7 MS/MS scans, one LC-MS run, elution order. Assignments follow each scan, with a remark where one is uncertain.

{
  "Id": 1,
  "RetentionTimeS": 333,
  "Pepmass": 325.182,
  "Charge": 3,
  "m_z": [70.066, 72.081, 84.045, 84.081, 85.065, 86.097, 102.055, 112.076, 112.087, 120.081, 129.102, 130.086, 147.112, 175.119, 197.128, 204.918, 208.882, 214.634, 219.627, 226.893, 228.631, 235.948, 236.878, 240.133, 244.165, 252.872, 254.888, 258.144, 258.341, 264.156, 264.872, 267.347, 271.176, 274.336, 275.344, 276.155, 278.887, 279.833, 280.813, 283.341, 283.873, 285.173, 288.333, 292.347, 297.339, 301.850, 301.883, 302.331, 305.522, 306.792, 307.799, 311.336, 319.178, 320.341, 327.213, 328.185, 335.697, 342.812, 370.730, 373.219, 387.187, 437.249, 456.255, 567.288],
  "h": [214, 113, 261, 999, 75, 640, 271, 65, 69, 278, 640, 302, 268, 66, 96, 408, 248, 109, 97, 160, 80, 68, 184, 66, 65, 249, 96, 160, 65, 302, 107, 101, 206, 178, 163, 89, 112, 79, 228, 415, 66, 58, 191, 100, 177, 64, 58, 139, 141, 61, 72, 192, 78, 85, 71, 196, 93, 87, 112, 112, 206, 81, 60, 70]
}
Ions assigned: 147.112 [y1 +K], 276.155 [y2 +E], 327.213 [b2 +(ac)-RK], 456.255 [b3 +E], 228.631 [b3++], 285.173 [b4++ +L], 129.102 [y1-H2O], 130.086 [y1-NH3], 258.144 [y2-H2O], 387.187 [y3-H2O], 219.627 [b3-H2O++], 319.178 [precursor-H2O+++], 84.045 [Imm-E-H2O], 84.081 [Imm-K-NH3], 86.097 [Imm-L/I], 102.055 [Imm-E], 112.087 [Imm-R-NH3]
Proposed peptide: (ac)-RKELEEK - 70% or RK(ac)ELEEK - 15% or another sequence or form - 15%

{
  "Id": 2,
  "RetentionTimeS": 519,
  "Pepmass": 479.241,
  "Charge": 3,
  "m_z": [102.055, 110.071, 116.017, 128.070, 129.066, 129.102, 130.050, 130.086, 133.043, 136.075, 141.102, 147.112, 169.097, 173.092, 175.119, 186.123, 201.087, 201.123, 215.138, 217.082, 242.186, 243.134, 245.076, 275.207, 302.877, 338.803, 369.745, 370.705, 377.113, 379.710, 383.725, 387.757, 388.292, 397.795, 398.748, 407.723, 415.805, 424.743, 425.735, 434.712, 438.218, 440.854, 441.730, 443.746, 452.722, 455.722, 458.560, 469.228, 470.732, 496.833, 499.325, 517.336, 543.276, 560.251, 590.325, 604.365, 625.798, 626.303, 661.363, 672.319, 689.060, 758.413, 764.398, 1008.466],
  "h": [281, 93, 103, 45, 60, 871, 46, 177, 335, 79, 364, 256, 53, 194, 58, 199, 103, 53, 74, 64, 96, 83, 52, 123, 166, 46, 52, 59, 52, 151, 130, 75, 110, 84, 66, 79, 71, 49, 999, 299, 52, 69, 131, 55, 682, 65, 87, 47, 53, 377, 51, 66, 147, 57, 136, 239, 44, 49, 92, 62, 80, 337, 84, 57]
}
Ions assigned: 147.112 [y1 +K], 275.207 [y2 +K], 388.292 [y3 +L], 517.336 [y4 +E], 604.365 [y5 +S], 764.398 [y6 +C(cam)], 1008.466 [y8 +DE], 625.798 [y10++ +LE], 543.276 [b4], 672.319 [b5 +E], 129.102 [y1-H2O], 130.086 [y1-NH3], 499.325 [y4-H2O], 438.218 [y7-H2O++], 560.251 [y9-H2O++], 141.102 [b2-H2O++], 102.055 [Imm-E], 133.043 [Imm-C(cam)], 626.303 [y10++ iso1]
Proposed peptide: K(cam)LEDEC(cam)SELKK - 75% or another sequence or form - 25%

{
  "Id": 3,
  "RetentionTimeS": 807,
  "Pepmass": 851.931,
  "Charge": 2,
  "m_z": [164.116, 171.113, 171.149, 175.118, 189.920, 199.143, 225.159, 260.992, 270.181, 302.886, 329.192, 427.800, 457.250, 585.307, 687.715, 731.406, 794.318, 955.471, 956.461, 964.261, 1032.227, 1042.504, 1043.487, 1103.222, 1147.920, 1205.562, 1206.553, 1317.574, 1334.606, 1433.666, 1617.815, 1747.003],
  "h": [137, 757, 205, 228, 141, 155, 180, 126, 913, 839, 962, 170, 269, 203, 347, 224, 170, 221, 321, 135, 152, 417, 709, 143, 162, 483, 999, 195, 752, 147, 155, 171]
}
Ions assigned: 175.118 [y1 +R], 329.192 [y3 +PG], 457.250 [y4 +Q], 585.307 [y5 +Q], 956.461 [y9], 1043.487 [y10 +S], 1206.553 [y11 +Y], 1334.606 [y12 +Q], 1433.666 [y13 +V], 171.113 [b2 +VA], 270.181 [b3 +V], 1317.574 [y12-NH3], 171.149 [VV-CO internal], 199.143 [VV internal]
Proposed peptide: VAVVQYSGQGQ(deam)QQPGR - 40% or VAVVQYSGQ(deam)GQQQPGR - 30% or VAVVQ(deam)YSGQGQQQPGR - 25%
From protein: Collagen alpha-1(VI) chain (Col6a1, Q04857)
Species: Mus musculus

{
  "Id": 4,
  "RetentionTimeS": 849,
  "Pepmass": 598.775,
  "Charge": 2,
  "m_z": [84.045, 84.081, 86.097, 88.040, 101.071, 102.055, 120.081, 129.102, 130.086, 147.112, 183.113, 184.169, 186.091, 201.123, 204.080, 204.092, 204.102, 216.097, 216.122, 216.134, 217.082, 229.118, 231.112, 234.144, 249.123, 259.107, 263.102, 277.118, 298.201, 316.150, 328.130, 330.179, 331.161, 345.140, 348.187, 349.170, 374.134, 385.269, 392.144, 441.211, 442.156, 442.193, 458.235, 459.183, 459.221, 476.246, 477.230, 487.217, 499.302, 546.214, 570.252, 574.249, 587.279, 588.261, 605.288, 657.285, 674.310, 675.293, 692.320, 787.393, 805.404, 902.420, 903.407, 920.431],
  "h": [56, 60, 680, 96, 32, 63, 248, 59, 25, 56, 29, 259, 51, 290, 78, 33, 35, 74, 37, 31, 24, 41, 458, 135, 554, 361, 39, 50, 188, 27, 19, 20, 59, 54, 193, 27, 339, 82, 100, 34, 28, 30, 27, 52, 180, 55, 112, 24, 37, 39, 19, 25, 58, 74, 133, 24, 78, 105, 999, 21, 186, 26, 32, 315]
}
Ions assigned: 147.112 [y1 +K], 234.144 [y2 +S], 348.187 [y3 +N], 476.246 [y4 +Q], 605.288 [y5 +Q(deam)], 692.320 [y6 +S], 805.404 [y7 +I], 920.431 [y8 +D], 277.118 [b2 +EF], 392.144 [b3 +D], 129.102 [y1-H2O], 130.086 [y1-NH3], 216.134 [y2-H2O], 330.179 [y3-H2O], 331.161 [y3-NH3], 458.235 [y4-H2O], 459.221 [y4-NH3], 587.279 [y5-H2O], 588.261 [y5-NH3], 674.310 [y6-H2O], 675.293 [y6-NH3], 787.393 [y7-H2O], 902.420 [y8-H2O], 903.407 [y8-NH3], 259.107 [b2-H2O], 374.134 [b3-H2O], 487.217 [b4-H2O], 574.249 [b5-H2O], 102.055 [a1], 249.123 [a2], 183.113 [IS-H2O internal], 201.123 [IS internal], 217.082 [SQ(deam) internal], 229.118 [DI internal], 263.102 [FD internal], 316.150 [DIS internal], 345.140 [SQ(deam)Q internal], 459.183 [SQ(deam)QN internal], 84.045 [Imm-E-H2O], 84.081 [Imm-K-NH3], 86.097 [Imm-L/I], 88.040 [Imm-D], 101.071 [Imm-Q], 120.081 [Imm-F]
Proposed peptide: EFDISQ(deam)QNSK - 75% or EFDISQQ(deam)NSK - 20%
From protein: Myosin-6 (Myh6, Q02566)
Species: Mus musculus

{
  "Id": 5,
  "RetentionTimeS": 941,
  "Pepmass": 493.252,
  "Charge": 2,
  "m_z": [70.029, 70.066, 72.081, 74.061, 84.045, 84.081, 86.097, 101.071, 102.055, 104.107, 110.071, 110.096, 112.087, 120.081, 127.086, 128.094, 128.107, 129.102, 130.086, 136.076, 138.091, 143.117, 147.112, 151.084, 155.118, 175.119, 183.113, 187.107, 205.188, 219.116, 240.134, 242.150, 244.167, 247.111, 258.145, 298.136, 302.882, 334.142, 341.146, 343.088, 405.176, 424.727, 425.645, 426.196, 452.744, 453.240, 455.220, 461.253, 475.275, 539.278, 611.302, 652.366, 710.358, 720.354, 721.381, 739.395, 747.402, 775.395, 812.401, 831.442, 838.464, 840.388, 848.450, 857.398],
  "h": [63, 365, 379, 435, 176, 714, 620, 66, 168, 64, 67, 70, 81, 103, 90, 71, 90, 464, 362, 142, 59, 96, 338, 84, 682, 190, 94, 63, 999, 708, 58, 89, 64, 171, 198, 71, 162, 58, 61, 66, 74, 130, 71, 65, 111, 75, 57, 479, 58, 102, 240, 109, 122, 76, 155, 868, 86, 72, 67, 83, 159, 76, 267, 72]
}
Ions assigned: 147.112 [y1 +K], 298.136 [y2 +E(na)], 426.196 [y3 +Q], 539.278 [y4 +L], 652.366 [y5 +L], 739.395 [y6 +S], 838.464 [y7 +V], 247.111 [b2 +M(ox)V], 334.142 [b3 +S], 129.102 [y1-H2O], 130.086 [y1-NH3], 721.381 [y6-H2O], 183.113 [b2-CH4SO], 775.395 [b7-CH4SO], 219.116 [a2], 461.253 [precursor-CH4SO++], 72.081 [Imm-V], 84.045 [Imm-Q-NH3], 84.081 [Imm-K-NH3], 86.097 [Imm-L/I], 101.071 [Imm-Q]
Proposed peptide: M(ox)VSLLQEK plus a sodium ion in place of a proton (+21.982 Da), site not determined - 90%

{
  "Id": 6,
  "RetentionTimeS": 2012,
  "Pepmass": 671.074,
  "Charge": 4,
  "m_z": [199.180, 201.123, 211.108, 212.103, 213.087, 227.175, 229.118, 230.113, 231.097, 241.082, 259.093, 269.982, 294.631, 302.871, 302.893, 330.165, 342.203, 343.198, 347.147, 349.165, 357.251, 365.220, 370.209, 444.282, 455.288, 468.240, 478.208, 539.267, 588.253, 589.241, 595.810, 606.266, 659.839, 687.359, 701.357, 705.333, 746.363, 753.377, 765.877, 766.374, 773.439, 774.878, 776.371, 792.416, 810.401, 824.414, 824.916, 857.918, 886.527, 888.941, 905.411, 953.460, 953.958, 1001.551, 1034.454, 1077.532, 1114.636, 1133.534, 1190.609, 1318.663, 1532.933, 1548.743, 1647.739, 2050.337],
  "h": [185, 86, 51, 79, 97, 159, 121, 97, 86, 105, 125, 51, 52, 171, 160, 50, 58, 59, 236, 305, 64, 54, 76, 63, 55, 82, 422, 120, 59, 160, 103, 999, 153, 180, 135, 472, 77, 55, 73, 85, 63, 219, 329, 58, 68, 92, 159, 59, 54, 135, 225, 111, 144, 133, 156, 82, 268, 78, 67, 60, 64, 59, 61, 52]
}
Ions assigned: 349.165 [y2 +C(cam)R(me)], 478.208 [y3 +E], 606.266 [y4 +Q], 705.333 [y5 +V], 776.371 [y6 +A], 905.411 [y7 +E], 1034.454 [y8 +E], 1133.534 [y9 +V], 1077.532 [b9], 539.267 [b9++], 1190.609 [b10 +L], 595.810 [b10++], 1318.663 [b11 +Q], 659.839 [b11++], 1548.743 [b13 +TE], 774.878 [b13++], 824.414 [b14++ +V], 888.941 [b15++ +E], 953.460 [b16++ +E], 231.097 [y3-NH3++], 588.253 [y4-H2O], 589.241 [y4-NH3], 294.631 [y4-H2O++], 857.918 [y14-H2O++], 701.357 [b12-H2O++], 765.877 [b13-H2O++], 766.374 [b13-NH3++], 201.123 [DL-CO internal], 212.103 [TQ-H2O internal], 229.118 [DL internal], 230.113 [TQ internal], 241.082 [EE-H2O internal], 259.093 [EE internal], 330.165 [DLT internal], 343.198 [LTQ internal], 370.209 [QLQ internal], 824.916 [b14++ iso1], 953.958 [b16++ iso1]
Proposed peptide: KKM(ox)ESDLTQLQTEVEEAVQEC(cam)R(me) - 65% or KKM(ox)ESDLTQLQTEVEEAVQE(me)C(cam)R - 20%
From protein: Myosin-6 (Myh6, Q02566)
Species: Mus musculus

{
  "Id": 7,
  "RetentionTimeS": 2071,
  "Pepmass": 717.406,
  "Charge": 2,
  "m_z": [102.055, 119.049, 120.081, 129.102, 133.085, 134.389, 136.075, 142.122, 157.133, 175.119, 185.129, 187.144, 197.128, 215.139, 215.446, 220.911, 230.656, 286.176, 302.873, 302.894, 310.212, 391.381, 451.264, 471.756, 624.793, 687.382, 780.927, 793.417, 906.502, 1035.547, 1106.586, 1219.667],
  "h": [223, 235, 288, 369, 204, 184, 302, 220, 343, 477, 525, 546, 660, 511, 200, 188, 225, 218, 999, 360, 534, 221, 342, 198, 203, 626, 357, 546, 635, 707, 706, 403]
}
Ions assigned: 175.119 [y1 +R], 451.264 [y3 +LY], 793.417 [y6 +NQ(deam)V], 906.502 [y7 +L], 1035.547 [y8 +E], 1106.586 [y9 +A], 1219.667 [y10 +L], 215.139 [b2 +LT], 197.128 [b2-H2O], 310.212 [b3-H2O], 187.144 [a2], 157.133 [LA-CO internal], 185.129 [LA internal], 286.176 [TLA internal], 102.055 [Imm-E], 136.075 [Imm-Y]
Proposed peptide: LTLAELNQ(deam)VLYR - 55% or LTLAELN(deam)QVLYR - 45%
From protein: Glycogen debranching enzyme (Agl, F8VPN4)
Species: Mus musculus

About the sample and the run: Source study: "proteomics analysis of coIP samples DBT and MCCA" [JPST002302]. The sample comes from Mus musculus. Sample details: treatment: IgG control pull-down. Peptides were produced with trypsin as the protease. These are HCD spectra acquired on Q Exactive.